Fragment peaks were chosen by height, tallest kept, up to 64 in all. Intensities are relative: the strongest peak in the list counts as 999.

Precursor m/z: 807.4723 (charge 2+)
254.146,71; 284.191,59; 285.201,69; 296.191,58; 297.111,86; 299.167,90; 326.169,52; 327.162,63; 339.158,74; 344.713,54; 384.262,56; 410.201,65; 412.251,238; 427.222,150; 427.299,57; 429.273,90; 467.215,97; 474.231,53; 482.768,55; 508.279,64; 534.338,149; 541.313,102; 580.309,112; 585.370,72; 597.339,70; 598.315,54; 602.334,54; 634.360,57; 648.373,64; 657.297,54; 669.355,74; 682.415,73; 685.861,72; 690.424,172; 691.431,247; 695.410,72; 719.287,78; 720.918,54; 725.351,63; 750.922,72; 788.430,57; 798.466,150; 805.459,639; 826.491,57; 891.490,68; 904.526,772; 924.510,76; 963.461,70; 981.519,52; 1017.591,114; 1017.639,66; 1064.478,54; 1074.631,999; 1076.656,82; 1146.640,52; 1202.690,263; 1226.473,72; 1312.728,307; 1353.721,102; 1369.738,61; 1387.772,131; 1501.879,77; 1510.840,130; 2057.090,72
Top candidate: LIGQQGLVDGVFLVR [99%]
Modified residues: none; Chemical formula: C74H124N20O20; Intensity explained: 57%; Cleavages seen: 10 of 14
Annotated peaks: [(534.338, "y4"), (690.424, "y6"), (805.459, "y7"), (904.526, "y8"), (1017.591, "y9"), (1074.631, "y10"), (1202.690, "y11"), (1387.772, "y13"), (750.922, "y14^2+"), (412.251, "b4"), (597.339, "b6"), (924.510, "b9"), (981.519, "b10"), (788.430, "y7-NH3"), (1312.728, "y12-H2O"), (1369.738, "y13-H2O"), (580.309, "b6-NH3"), (384.262, "a4"), (798.466, "p-H2O^2+")]

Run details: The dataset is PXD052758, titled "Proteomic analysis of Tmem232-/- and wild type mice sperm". The sample is from Mus musculus. Experimental condition: material: sperm from caudal epididymis; time: 8 weeks old; multiplexed genotypes: Tmem232 knockout and wild type. Protease used: trypsin. The mass spectrometer used for acquisition was timsTOF Pro. Peaks come from MaxQuant's processed lists, in which most multiply charged fragments are given as 1+.